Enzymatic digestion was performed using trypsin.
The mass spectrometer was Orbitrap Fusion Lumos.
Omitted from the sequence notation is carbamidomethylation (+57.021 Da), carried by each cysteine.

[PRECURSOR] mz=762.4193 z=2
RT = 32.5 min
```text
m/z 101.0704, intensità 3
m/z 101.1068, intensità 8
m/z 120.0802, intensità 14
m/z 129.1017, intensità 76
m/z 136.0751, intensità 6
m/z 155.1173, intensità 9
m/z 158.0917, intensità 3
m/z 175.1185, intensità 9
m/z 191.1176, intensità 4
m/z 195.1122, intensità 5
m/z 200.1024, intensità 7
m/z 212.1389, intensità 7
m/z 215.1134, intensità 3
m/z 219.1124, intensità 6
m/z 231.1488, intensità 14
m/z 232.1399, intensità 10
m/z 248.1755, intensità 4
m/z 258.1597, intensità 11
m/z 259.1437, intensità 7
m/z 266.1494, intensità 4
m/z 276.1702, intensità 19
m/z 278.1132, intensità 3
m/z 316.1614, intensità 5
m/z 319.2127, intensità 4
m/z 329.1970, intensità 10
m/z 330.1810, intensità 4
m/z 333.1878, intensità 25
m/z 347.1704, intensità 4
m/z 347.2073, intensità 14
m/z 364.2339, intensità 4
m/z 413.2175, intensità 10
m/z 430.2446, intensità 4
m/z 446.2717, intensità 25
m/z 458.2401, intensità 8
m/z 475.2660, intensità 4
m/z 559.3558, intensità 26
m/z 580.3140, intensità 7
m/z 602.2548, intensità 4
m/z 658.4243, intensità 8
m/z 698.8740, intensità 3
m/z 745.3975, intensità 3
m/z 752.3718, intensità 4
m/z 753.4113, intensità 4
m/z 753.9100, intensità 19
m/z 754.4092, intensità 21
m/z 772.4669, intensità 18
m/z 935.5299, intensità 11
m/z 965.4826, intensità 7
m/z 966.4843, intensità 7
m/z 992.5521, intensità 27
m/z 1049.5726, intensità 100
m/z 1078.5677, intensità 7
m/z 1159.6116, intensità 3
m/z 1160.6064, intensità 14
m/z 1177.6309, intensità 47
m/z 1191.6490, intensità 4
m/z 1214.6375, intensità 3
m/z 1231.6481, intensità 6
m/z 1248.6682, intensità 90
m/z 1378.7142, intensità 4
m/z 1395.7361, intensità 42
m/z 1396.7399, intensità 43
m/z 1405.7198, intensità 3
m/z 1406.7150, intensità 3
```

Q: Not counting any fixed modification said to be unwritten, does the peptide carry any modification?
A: None.

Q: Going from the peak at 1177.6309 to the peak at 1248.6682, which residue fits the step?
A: Gap of 71.0373 observed, consistent with residue mass 71.0371 for alanine (A).

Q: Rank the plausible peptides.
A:
#1 KFAQGGYNVIITGR	0.99

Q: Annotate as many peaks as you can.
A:
y(10) 1049.5726
y(12) 1248.6682
y(11) 1177.6309
y(13) M+1 1396.7399
y(13) 1395.7361
y(9) 992.5521
y(5) 559.3558
y(4) 446.2717
y(3) 333.1878
prec-NH3^2+ M+1 754.4092
b(2) 276.1702
prec-NH3^2+ 753.9100
y(7) 772.4669
imm. F 120.0802
b(3) 347.2073
y(11)-NH3 1160.6064
y(8) 935.5299
b(2)-H2O 258.1597
y(2) 232.1399
b(3)-H2O 329.1970
y(1) 175.1185
y(6) 658.4243
a(1) 101.1068
b(4)-NH3 458.2401
AQ internal 200.1024
b(9) M+1 966.4843
b(10) 1078.5677
y(11)-H2O^2+ 580.3140
b(2)-NH3 259.1437
b(9) 965.4826
FA internal 219.1124
y(12)-NH3 1231.6481
imm. Y 136.0751
y(3)-NH3 316.1614
FAQ internal 347.1704
a(3) 319.2127
b(3)-NH3 330.1810
b(11) 1191.6490
prec-H2O^2+ 753.4113
b(7) 752.3718
a(2) 248.1755
y(13)-NH3 1378.7142
FA-CO internal 191.1176
b(4) 475.2660
imm. Q 101.0704
y(2)-NH3 215.1134
y(11)-H2O 1159.6116
y(1)-NH3 158.0917
YN internal 278.1132

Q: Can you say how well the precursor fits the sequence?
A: The calculated m/z equals 762.4201; accordingly, the error equals -1.0 ppm.

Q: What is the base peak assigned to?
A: The peak at m/z 1049.5726 is the ion y(10), which here means the last 10 residues (GGYNVIITGR), charge 1+.